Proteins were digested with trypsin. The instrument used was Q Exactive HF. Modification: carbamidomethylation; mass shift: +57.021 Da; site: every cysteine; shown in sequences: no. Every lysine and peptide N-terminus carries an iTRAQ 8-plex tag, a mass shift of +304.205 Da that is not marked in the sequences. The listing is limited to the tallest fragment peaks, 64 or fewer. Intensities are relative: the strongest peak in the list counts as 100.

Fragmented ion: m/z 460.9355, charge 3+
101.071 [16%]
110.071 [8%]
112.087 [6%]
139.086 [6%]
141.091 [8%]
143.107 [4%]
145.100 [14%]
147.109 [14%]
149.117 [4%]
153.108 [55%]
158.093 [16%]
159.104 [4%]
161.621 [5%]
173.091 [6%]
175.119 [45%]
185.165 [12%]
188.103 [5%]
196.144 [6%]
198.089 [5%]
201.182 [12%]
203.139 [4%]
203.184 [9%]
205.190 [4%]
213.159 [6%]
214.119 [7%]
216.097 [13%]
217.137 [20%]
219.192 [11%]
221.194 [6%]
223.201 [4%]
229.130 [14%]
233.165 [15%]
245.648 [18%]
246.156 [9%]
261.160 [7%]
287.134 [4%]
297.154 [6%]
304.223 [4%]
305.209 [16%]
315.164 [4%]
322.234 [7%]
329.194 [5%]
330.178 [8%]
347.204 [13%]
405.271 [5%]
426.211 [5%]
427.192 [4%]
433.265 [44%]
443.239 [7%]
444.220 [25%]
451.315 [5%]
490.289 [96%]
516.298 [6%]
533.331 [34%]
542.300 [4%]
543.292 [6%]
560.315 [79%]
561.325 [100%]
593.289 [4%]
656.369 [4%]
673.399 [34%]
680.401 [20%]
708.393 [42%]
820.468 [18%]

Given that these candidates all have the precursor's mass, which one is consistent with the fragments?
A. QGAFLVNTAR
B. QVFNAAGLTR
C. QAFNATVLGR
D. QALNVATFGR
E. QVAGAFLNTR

QGAFLVNTAR, choice A. Matched fragment ions of the b and y series: 9 for A, 2 for B, 2 for C, 2 for D and 2 for E.

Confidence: very high
Marked peaks: 101.071 is immonium Q, 112.087 is immonium R-NH3, 158.093 is y1-NH3, 173.091 is internal TA, 175.119 is y1, 185.165 is internal LV-CO, 188.103 is internal NT-CO, 198.089 is internal NT-H2O, 213.159 is internal LV, 214.119 is internal VN, 216.097 is internal NT, 229.130 is y2-NH3, 233.165 is internal FL-CO, 246.156 is y2, 261.160 is internal FL, 287.134 is internal NTA, 297.154 is internal VNT-H2O, 315.164 is internal VNT, 329.194 is y3-H2O, 330.178 is y3-NH3, 347.204 is y3, 443.239 is y4-H2O, 444.220 is y4-NH3, 490.289 is b2, 533.331 is a3, 542.300 is y5-H2O, 543.292 is y5-NH3, 560.315 is y5, 561.325 is b3, 656.369 is y6-NH3, 673.399 is y6, 680.401 is a4, 708.393 is b4, 820.468 is y7